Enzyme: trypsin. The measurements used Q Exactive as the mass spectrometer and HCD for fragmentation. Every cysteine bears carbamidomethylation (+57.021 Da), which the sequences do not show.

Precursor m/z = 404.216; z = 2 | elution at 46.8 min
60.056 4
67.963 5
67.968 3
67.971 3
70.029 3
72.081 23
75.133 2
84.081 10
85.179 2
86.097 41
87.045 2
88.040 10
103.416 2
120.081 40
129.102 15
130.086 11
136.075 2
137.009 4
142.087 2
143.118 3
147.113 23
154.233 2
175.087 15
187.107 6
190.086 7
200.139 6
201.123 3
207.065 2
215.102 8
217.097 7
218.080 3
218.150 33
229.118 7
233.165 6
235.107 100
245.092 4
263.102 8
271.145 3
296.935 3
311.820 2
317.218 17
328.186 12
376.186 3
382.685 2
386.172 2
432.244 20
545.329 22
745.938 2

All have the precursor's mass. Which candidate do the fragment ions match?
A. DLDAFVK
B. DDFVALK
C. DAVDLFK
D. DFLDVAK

D, peptide DFLDVAK. The matched b and y ions number 2 for A, 1 for B, 1 for C and 7 for D.

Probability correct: 99%
Peak assignments:
- 147.113: y(1)+ +K
- 218.150: y(2)+ +A
- 317.218: y(3)+ +V
- 432.244: y(4)+ +D
- 545.329: y(5)+ +L
- 263.102: b(2)+ +DF
- 376.186: b(3)+ +L
- 129.102: y(1)-H2O+
- 130.086: y(1)-NH3+
- 200.139: y(2)-H2O+
- 201.123: y(2)-NH3+
- 245.092: b(2)-H2O+
- 88.040: a(1)+
- 235.107: a(2)+
- 187.107: DV-CO internal
- 215.102: DV internal
- 229.118: LD internal
- 328.186: LDV internal
- 72.081: immonium V
- 84.081: immonium K-NH3
- 86.097: immonium L/I
- 120.081: immonium F